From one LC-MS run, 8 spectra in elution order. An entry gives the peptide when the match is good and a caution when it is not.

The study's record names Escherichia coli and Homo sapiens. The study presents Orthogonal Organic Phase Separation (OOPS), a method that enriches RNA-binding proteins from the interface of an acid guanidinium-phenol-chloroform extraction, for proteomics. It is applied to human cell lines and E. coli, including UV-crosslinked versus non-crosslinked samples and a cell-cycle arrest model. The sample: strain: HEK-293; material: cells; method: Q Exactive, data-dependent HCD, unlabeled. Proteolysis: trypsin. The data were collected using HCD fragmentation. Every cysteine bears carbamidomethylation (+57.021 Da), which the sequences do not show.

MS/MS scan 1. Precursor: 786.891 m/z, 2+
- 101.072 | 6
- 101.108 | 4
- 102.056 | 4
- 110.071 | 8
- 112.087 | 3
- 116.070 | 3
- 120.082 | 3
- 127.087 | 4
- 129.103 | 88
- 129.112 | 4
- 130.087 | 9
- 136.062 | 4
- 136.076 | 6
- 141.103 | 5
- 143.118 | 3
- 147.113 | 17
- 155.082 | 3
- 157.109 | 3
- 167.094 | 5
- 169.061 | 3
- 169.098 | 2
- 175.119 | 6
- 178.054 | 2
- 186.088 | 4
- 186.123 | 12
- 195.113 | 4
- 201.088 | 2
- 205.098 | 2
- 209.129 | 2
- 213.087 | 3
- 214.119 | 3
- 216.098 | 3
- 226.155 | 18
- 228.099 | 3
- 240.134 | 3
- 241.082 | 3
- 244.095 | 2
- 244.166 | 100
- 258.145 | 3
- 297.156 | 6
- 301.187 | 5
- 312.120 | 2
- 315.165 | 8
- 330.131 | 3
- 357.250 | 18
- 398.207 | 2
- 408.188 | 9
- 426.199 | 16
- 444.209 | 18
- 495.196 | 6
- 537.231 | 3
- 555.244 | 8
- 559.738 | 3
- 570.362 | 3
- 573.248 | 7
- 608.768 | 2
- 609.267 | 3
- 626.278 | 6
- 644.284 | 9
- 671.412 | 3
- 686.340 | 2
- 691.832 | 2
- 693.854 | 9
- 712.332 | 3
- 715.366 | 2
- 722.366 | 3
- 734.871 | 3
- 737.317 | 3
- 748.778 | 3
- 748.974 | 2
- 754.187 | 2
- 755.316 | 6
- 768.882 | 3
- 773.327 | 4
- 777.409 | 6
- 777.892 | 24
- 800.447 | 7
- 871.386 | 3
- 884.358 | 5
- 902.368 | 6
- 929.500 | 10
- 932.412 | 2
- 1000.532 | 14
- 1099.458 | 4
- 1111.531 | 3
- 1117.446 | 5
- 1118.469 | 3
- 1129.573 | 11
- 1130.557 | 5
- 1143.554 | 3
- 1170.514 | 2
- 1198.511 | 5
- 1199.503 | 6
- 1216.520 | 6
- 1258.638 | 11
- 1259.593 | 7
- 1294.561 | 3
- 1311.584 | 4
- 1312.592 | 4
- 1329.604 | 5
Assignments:
147.113,y1
244.166,y2
357.250,y3
570.362,y5
671.412,y6
800.447,y7
929.500,y8
1000.532,y9
1129.573,y10
1258.638,y11
693.854,y12++
722.366,y13++
315.165,b3
444.209,b4
573.248,b5
644.284,b6
773.327,b7
902.368,b8
1117.446,b10
1216.520,b11
608.768,b11++
1329.604,b12
129.103,y1-H2O
130.087,y1-NH3
226.155,y2-H2O
169.061,b2-H2O
297.156,b3-H2O
426.199,b4-H2O
555.244,b5-H2O
626.278,b6-H2O
755.316,b7-H2O
884.358,b8-H2O
1099.458,b10-H2O
1198.511,b11-H2O
1199.503,b11-NH3
1311.584,b12-H2O
1312.592,b12-NH3
102.056,a1
777.892,precursor-H2O++
186.123,int GK
201.088,int EA
214.119,int NV
216.098,int TN
240.134,int KE-H2O
258.145,int KE
312.120,int EEA-H2O
330.131,int EEA
101.108,immonium K
609.267,b11++ iso1
Putative peptide: EGKEEAEETNVLPK
Conf.: 99%

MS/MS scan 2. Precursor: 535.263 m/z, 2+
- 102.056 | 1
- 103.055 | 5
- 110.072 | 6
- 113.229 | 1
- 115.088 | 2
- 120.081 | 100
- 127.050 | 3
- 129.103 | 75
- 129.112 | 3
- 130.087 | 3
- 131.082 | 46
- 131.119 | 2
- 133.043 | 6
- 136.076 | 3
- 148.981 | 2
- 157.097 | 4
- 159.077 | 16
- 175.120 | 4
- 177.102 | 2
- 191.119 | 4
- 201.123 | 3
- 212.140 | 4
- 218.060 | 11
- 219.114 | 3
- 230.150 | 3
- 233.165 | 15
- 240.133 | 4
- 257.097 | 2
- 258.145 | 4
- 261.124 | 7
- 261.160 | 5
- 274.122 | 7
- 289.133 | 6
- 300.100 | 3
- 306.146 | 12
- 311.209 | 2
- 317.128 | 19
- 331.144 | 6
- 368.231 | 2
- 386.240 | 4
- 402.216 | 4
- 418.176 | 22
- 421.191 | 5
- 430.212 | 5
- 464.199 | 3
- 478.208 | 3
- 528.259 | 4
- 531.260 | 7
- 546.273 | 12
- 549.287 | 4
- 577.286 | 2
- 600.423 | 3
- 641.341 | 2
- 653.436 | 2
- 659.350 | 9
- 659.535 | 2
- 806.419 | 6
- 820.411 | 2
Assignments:
175.120,y1
258.145,b2
418.176,b3
531.260,b4
261.124,y5-H2O++
240.133,b2-H2O
230.150,a2
102.056,immonium E
129.112,immonium R
133.043,immonium C(cam)
136.076,immonium Y
Putative peptide: KECLSYGGR
Conf.: 90%

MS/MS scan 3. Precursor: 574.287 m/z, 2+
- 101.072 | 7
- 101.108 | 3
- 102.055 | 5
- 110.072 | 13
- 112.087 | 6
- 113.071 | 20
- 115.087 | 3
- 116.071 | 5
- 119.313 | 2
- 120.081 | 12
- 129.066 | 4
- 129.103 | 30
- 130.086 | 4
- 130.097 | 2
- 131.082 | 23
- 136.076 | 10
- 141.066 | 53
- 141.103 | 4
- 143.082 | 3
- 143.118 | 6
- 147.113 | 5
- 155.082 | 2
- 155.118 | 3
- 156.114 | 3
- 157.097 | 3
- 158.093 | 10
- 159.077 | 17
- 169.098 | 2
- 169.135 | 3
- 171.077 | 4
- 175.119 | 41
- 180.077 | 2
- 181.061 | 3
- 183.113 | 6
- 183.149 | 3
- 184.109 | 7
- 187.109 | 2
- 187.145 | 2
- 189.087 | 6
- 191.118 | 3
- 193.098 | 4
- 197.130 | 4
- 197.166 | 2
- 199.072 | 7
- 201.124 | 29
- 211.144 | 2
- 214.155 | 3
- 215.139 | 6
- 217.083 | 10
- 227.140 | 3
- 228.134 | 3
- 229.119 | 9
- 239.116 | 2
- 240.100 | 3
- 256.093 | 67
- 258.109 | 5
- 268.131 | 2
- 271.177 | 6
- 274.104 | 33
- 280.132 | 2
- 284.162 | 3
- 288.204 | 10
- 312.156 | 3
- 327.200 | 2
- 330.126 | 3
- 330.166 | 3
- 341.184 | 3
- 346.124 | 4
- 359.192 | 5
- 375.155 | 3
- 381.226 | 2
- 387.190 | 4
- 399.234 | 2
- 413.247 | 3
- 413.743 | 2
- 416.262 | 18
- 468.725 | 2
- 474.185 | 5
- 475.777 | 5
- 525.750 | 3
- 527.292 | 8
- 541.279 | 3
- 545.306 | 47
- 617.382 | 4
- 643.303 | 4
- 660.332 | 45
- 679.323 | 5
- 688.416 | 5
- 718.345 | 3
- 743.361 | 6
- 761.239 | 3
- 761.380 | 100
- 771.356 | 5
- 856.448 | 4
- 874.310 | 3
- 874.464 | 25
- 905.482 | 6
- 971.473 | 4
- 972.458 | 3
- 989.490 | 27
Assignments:
175.119,y1
288.204,y2
416.262,y3
545.306,y4
660.332,y5
761.380,y6
874.464,y7
989.490,y8
159.077,b2
274.104,b3
387.190,b4
158.093,y1-NH3
271.177,y2-NH3
399.234,y3-NH3
527.292,y4-H2O
643.303,y5-NH3
856.448,y7-H2O
971.473,y8-H2O
972.458,y8-NH3
141.066,b2-H2O
256.093,b3-H2O
131.082,a2
359.192,a4
187.145,int LT-CO
189.087,int TD-CO
197.130,int LT-H2O
199.072,int TD-H2O
201.124,int DL-CO
215.139,int LT
217.083,int TD
229.119,int DL
240.100,int EQ-H2O
258.109,int EQ
312.156,int TDL-H2O
330.166,int TDL
346.124,int TDE
474.185,int TDEQ
101.072,immonium Q
102.055,immonium E
112.087,immonium R-NH3
Putative peptide: GTDLTDEQIR
Conf.: 99%

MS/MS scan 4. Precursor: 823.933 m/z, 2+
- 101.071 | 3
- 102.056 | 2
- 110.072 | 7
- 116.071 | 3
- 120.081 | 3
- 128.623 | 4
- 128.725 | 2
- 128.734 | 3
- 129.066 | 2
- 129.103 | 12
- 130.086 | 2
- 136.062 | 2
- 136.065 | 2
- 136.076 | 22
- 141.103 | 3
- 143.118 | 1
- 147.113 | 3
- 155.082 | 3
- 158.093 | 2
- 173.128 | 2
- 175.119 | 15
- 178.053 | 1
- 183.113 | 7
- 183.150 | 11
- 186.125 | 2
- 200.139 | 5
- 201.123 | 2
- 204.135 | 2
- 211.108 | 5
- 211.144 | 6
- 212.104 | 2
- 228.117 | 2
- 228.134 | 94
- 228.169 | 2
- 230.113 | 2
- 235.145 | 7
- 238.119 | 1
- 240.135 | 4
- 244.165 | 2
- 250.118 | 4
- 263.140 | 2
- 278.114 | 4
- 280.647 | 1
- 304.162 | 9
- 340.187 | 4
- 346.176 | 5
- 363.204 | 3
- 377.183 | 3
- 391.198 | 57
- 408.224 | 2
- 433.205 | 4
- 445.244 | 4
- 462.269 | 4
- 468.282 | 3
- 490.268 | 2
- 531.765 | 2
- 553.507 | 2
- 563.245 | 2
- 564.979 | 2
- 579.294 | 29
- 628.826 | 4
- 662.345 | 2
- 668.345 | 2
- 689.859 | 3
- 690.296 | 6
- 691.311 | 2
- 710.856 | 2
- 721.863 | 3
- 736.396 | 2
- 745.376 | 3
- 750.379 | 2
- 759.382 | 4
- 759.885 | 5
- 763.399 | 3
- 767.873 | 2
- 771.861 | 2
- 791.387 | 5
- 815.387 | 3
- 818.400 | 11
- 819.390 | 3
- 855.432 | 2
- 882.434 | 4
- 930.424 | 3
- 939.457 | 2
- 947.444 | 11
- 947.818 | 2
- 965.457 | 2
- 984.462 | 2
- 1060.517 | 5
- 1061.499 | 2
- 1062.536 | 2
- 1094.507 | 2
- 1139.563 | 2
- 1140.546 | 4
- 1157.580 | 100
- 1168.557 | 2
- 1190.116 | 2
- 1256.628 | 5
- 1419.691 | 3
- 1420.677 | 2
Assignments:
175.119,y1
304.162,y2
433.205,y3
818.400,y6
947.444,y7
1157.580,y9
579.294,y9++
628.826,y10++
228.134,b2
391.198,b3
490.268,b4
158.093,y1-NH3
930.424,y7-NH3
1139.563,y9-H2O
1140.546,y9-NH3
211.108,b2-NH3
200.139,a2
363.204,a3
462.269,a4
183.150,int PL-CO
211.144,int PL
235.145,int YV-CO
250.118,int NY-CO
263.140,int YV
278.114,int NY
340.187,int PLE
377.183,int NYV
468.282,int PLEK
101.071,immonium Q
102.056,immonium E
136.076,immonium Y
Putative peptide: LNYVPLEKQEEER
Conf.: 90%

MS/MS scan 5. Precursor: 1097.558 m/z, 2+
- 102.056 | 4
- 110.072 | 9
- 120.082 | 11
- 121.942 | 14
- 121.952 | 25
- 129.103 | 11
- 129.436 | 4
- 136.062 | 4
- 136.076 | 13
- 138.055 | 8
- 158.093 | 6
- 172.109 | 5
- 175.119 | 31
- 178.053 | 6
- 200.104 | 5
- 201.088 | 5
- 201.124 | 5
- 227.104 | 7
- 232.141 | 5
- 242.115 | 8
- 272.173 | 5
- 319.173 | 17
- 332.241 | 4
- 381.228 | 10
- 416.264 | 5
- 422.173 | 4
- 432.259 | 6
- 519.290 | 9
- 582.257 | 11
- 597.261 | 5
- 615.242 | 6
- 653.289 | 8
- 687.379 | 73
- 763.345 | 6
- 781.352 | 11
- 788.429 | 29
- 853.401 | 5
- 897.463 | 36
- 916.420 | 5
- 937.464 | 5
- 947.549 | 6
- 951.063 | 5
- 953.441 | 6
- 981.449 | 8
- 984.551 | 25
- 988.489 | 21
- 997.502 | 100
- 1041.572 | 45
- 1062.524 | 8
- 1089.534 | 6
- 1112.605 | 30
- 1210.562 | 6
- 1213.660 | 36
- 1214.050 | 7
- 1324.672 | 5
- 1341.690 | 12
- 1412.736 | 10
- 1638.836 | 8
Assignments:
175.119,y1
232.141,y2
319.173,y3
432.259,y4
519.290,y5
687.379,y7
788.429,y8
984.551,y10
1041.572,y11
1112.605,y12
1213.660,y13
1412.736,y15
1638.836,y17
997.502,y22++
201.124,b2
853.401,b10
1210.562,b14
158.093,y1-NH3
1324.672,y14-NH3
988.489,y22-H2O++
172.109,int AQ-CO
200.104,int AQ
201.088,int EA
227.104,int PE
242.115,int SPG
102.056,immonium E
Putative peptide: LSPGSGGPEAQTAGPVTPASISGR
Conf.: 99%

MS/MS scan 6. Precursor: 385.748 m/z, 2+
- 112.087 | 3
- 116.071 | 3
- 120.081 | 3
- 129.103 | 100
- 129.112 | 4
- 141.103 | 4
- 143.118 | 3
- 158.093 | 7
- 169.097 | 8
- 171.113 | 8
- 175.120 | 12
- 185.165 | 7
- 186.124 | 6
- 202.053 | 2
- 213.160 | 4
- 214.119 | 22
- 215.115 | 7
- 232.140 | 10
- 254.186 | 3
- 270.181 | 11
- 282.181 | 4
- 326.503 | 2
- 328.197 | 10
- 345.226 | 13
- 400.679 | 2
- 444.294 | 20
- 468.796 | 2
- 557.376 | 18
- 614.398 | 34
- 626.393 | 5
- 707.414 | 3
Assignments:
175.120,y1
232.140,y2
345.226,y3
270.181,b5++
158.093,y1-NH3
215.115,y2-NH3
328.197,y3-NH3
112.087,immonium R-NH3
129.112,immonium R
Putative peptide: KSPLLGR
Conf.: 45%
Alternatives: KSPILGR, probability 45%

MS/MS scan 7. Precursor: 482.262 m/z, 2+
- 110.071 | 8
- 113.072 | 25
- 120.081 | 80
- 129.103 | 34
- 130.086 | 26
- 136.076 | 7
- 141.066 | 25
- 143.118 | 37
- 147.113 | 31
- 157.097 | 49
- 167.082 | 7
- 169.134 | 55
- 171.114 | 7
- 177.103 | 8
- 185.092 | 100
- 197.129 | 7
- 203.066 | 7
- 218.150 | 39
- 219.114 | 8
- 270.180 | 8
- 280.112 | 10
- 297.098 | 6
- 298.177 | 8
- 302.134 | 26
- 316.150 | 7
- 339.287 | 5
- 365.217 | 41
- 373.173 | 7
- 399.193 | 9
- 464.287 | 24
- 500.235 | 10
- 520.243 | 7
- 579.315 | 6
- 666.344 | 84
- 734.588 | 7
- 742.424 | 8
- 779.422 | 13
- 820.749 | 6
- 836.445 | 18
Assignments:
147.113,y1
666.344,y5
185.092,b2
298.177,b3
129.103,y1-H2O
130.086,y1-NH3
520.243,y4-H2O
167.082,b2-H2O
157.097,a2
270.180,a3
120.081,immonium F
Putative peptide: SPLKEFDK
Conf.: 85%

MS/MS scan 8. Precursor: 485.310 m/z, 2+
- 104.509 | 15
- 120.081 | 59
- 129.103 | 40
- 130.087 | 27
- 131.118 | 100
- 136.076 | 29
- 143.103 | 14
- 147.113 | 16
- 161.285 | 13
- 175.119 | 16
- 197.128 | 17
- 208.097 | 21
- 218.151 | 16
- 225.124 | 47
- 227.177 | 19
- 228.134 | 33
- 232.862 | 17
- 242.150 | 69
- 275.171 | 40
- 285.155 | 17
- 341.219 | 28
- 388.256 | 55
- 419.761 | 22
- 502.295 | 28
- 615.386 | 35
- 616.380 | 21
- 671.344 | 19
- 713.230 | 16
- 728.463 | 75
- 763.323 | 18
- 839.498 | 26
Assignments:
147.113,y1
218.151,y2
275.171,y3
388.256,y4
502.295,y5
615.386,y6
728.463,y7
242.150,b2
129.103,y1-H2O
130.087,y1-NH3
839.498,y8-NH3
225.124,b2-NH3
227.177,int IL
228.134,int LN
285.155,int NLG
341.219,int ILN
Putative peptide: LQILNLGAK
Conf.: 99%